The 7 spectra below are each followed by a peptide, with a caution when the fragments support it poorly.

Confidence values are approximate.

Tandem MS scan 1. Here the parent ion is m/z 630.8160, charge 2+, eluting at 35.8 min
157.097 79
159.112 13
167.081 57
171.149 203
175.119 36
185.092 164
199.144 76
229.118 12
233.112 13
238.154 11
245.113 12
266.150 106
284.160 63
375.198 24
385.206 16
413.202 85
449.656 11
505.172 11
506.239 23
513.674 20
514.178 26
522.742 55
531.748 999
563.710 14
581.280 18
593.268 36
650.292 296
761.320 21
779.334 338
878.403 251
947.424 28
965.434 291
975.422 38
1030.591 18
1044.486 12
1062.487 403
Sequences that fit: {"VVPSVEGSMAER": 0.99}
Fragment annotation: 531.748 (y10++), 1062.487 (y10+), 779.334 (y7+), 650.292 (y6+), 965.434 (y9+), 878.403 (y8+), 171.149 (a2+), 185.092 (internal PS), 266.150 (internal VPS-H2O), 413.202 (internal PSVE), 157.097 (internal PS-CO), 199.144 (b2+), 284.160 (internal VPS), 167.081 (internal PS-H2O), 522.742 (y10-H2O++), 175.119 (y1+), 593.268 (y5+), 947.424 (y9-H2O+), 375.198 (y3+), 506.239 (y4+), 761.320 (y7-H2O+), 581.280 (y11++), 229.118 (internal VE), 1044.486 (y10-H2O+)

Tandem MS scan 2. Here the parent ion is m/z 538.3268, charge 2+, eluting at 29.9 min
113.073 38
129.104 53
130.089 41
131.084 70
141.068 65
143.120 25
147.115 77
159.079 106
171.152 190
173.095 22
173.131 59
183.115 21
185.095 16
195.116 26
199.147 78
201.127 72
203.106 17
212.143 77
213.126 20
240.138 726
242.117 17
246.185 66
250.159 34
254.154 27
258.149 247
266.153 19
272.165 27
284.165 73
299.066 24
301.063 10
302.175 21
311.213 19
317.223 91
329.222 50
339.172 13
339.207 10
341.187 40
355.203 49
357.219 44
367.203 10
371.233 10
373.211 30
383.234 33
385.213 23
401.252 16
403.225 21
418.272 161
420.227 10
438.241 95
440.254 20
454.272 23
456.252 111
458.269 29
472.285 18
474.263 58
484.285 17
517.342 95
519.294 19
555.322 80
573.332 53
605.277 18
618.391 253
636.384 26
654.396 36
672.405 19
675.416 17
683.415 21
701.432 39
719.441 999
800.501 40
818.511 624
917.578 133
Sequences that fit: {"GTVVTTVTAVK": 0.99}
Fragment annotation: 719.441 (y7+), 240.138 (b3-H2O+), 818.511 (y8+), 618.391 (y6+), 258.149 (b3+), 171.152 (internal VV-CO), 418.272 (y4+), 917.578 (y9+), 159.079 (b2+), 517.342 (y5+), 317.223 (y3+), 199.147 (internal VV), 147.115 (y1+), 284.165 (internal VTT-H2O), 201.127 (internal TV), 131.084 (a2+), 246.185 (y2+), 141.068 (b2-H2O+), 173.131 (internal TV-CO), 129.104 (y1-H2O+), 329.222 (a4+), 357.219 (b4+), 130.089 (y1-NH3+), 800.501 (y8-H2O+), 701.432 (y7-H2O+), 373.211 (internal TVTA), 458.269 (b5+), 272.165 (internal VTA), 254.154 (internal VTA-H2O), 173.095 (internal TA), 403.225 (internal TTVT), 183.115 (internal TV-H2O), 302.175 (internal VTT), 440.254 (b5-H2O+), 203.106 (internal TT), 185.095 (internal TT-H2O), 371.233 (internal VTAV), 339.207 (b4-H2O+)

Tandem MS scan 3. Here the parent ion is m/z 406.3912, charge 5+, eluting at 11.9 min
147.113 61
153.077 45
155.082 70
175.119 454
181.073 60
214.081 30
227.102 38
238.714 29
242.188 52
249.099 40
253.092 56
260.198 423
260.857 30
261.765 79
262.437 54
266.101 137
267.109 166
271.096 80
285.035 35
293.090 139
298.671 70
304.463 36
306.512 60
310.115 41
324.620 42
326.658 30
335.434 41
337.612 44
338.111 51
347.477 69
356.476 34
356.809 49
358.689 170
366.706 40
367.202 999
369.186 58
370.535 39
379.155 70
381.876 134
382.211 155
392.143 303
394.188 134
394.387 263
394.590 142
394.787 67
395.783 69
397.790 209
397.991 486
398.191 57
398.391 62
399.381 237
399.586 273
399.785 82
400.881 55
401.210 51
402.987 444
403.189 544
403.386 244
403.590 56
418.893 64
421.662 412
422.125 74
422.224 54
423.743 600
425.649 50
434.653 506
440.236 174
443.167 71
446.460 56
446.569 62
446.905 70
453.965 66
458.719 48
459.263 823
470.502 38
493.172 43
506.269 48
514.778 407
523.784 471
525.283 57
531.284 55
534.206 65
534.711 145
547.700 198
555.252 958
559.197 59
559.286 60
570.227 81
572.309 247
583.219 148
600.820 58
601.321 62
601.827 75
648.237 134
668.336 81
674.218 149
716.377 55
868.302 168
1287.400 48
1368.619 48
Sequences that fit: {"[Carbamyl]-HEEHDHGPEALHRQHR": 0.99}
Fragment annotation: 367.202 (y5++), 459.263 (y7++), 423.743 (y6++), 403.189 (precursor-NH3^5 13C), 523.784 (y8++), 175.119 (y1+), 402.987 (precursor-NH3^5), 514.778 (y8-H2O++), 572.309 (y9++), 403.386 (precursor-NH3^5 13C2), 440.236 (y3+), 358.689 (y5-NH3++), 382.211 (y9+++ 13C), 381.876 (y9+++), 601.827 (y10++ 13C2), 443.167 (b7++), 446.905 (y11+++ 13C), 298.671 (y4++), 446.569 (y11+++), 601.321 (y10++ 13C), 559.286 (internal HRQH), 181.073 (b1+), 306.512 (y7+++), 600.820 (y10++), 403.590 (precursor-NH3^5 13C3), 716.377 (y5-NH3+), 400.881 (y10+++), 422.224 (y3-H2O+), 153.077 (a1+), 310.115 (b2+)

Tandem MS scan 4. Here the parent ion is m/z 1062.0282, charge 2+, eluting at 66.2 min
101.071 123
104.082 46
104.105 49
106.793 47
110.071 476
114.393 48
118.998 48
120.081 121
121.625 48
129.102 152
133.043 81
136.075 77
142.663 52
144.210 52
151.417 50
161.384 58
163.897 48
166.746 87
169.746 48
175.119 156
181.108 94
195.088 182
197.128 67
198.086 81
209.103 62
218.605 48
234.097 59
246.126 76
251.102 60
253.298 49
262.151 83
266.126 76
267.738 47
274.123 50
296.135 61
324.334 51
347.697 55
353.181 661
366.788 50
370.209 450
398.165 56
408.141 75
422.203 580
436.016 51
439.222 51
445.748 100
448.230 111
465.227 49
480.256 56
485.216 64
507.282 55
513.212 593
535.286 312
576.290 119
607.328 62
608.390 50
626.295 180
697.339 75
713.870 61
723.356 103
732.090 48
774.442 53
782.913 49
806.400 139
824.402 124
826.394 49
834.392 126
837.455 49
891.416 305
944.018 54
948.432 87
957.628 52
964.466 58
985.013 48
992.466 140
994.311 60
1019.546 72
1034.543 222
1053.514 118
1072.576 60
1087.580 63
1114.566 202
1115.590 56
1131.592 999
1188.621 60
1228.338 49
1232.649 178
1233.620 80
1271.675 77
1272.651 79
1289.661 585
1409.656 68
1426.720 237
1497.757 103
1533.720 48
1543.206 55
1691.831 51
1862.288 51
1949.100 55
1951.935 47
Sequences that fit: {"[Gln->pyro-Glu]-QLQC[Carbamidomethyl]LAHGTPPLTFQWSR": 0.99}
Fragment annotation: 1131.592 (y9+), 353.181 (b3+), 513.212 (b4+), 1289.661 (y11+), 110.071 (H immonium), 891.416 (b8+), 1426.720 (y12+), 1034.543 (y8+), 1114.566 (y9-NH3+), 195.088 (internal HG), 626.295 (b5+), 1232.649 (y10+), 175.119 (y1+), 992.466 (b9+), 806.400 (y6-H2O+), 834.392 (b7+), 824.402 (y6+), 101.071 (Q immonium), 120.081 (F immonium), 576.290 (y4+), 1053.514 (precursor-NH3++), 448.230 (y3+), 723.356 (y5+), 1497.757 (y13+), 181.108 (internal AH-CO), 262.151 (y2+), 133.043 (C(cam) immonium), 246.126 (internal C[Carbamidomethyl]L-CO), 266.126 (internal AHG), 697.339 (b6+), 197.128 (a2+), 485.216 (a4+), 209.103 (internal AH), 713.870 (y12++), 296.135 (internal HGT), 964.466 (a9+), 274.123 (internal C[Carbamidomethyl]L)

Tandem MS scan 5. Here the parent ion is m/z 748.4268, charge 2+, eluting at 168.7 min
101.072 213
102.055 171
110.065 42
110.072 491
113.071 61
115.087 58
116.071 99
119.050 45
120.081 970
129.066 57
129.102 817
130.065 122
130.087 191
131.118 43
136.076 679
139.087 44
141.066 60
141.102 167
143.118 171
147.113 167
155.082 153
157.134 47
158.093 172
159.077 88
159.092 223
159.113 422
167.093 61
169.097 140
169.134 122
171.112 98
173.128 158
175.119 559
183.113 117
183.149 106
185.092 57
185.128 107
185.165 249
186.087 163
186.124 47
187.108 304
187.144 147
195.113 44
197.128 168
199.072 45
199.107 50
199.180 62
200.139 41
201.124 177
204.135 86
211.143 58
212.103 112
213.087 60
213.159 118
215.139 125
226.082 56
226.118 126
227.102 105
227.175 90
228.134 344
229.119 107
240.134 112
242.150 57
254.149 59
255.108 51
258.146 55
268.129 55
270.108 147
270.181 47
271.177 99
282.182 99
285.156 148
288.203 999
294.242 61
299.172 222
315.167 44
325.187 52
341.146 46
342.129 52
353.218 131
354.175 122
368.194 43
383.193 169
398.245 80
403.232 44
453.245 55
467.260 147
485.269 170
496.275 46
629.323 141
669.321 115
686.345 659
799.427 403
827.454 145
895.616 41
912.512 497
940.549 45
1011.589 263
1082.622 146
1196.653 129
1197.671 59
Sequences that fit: {"SVINAVILGPEDLR": 0.99}
Fragment annotation: 288.203 (y2+), 686.345 (y6+), 175.119 (y1+), 912.512 (y8+), 159.113 (a2+), 799.427 (y7+), 187.108 (b2+), 1011.589 (y9+), 299.172 (internal INA), 158.093 (y1-NH3+), 102.055 (E immonium), 485.269 (b5+), 285.156 (internal NAV), 467.260 (b5-H2O+), 1082.622 (y10+), 629.323 (y5+), 169.097 (b2-H2O+), 1196.653 (y11+), 669.321 (y6-NH3+), 282.182 (b3-H2O+), 271.177 (y2-NH3+), 342.129 (internal PED), 403.232 (y3+)

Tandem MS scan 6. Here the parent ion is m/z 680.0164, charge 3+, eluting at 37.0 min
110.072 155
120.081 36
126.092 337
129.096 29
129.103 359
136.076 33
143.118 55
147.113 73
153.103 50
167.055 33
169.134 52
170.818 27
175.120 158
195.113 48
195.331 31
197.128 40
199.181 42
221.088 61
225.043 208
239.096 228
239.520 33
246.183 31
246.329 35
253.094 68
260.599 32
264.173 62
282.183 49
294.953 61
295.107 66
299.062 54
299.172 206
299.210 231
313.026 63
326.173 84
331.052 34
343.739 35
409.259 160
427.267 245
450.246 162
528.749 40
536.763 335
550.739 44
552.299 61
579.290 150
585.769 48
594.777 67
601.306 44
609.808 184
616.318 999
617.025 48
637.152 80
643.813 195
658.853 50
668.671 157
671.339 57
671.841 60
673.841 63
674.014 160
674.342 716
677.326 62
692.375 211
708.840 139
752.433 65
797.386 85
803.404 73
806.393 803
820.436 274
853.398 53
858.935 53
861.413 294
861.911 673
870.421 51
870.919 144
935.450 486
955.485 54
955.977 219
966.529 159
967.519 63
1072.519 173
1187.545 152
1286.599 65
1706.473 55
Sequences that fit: {"[Acetyl]-KKQPVEVDHDQLEQFR": 0.75, "KK[Acetyl]QPVEVDHDQLEQFR": 0.20}
Localization is not certain.
Fragment annotation (top candidate): 806.393 (y13++), 674.342 (precursor-NH3+++), 861.911 (y14-NH3++), 935.450 (y7+), 536.763 (y8++), 861.413 (y14-H2O++), 820.436 (y6+), 427.267 (b3+), 299.210 (b2+), 692.375 (y5+), 643.813 (y10++), 609.808 (b10++), 1072.519 (y8+), 450.246 (y3+), 409.259 (b3-H2O+), 674.014 (precursor-H2O+++), 966.529 (b8+), 175.120 (y1+), 110.072 (H immonium), 1187.545 (y9+), 579.290 (y4+), 797.386 (y13-H2O++), 326.173 (internal PVE), 803.404 (y6-NH3+), 253.094 (internal DH), 752.433 (b6+), 673.841 (b11++), 677.326 (internal PVEVDH), 552.299 (b9++), 143.118 (a1+), 858.935 (b14++), 169.134 (internal PV-CO), 870.421 (y14++), 282.183 (b2-NH3+), 585.769 (y9-NH3++), 197.128 (internal PV), 120.081 (F immonium)

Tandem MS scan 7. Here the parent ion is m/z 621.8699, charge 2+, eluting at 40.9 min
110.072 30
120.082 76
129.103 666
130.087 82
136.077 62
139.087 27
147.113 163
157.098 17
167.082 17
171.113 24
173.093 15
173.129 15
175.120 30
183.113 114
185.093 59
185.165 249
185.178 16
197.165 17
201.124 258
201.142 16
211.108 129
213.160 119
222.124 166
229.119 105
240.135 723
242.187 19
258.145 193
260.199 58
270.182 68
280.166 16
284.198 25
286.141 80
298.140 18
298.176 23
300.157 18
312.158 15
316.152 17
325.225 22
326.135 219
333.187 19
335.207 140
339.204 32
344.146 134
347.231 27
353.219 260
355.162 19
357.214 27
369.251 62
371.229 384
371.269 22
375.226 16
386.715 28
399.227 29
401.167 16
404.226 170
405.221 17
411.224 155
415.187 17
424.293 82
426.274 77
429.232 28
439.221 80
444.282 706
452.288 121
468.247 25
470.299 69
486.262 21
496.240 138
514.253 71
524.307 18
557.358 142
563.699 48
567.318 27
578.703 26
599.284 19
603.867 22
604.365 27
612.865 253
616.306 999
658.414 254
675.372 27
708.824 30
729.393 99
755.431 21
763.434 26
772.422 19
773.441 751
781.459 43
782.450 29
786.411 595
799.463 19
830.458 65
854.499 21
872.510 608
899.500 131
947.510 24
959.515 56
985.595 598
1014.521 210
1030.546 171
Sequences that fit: {"Q[Deamidated]KLVDTLPSIK": 0.99}
Fragment annotation: 773.441 (y7+), 240.135 (b2-H2O+), 444.282 (y4+), 129.103 (y1-H2O+), 872.510 (y8+), 985.595 (y9+), 371.229 (b3+), 353.219 (b3-H2O+), 201.124 (internal SI), 658.414 (y6+), 612.865 (precursor-H2O++), 185.165 (internal LV-CO), 258.145 (b2+), 147.113 (y1+), 452.288 (b4-H2O+), 213.160 (internal LV), 183.113 (internal SI-H2O), 130.087 (y1-NH3+), 426.274 (y4-H2O+), 470.299 (b4+), 270.182 (y5-H2O++), 185.093 (internal PS), 260.199 (y2+), 399.227 (internal TLPS), 429.232 (internal LVDT), 567.318 (b5-H2O+), 347.231 (y3+), 298.176 (internal LPS), 854.499 (y8-H2O+), 755.431 (y7-H2O+), 799.463 (b7+), 242.187 (y2-H2O+), 298.140 (internal VDT-H2O), 316.152 (internal VDT), 157.098 (internal PS-CO), 167.082 (internal PS-H2O), 280.166 (internal LPS-H2O), 173.129 (internal SI-CO)

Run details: Source organism: Homo sapiens. For these spectra the fragmentation method was HCD.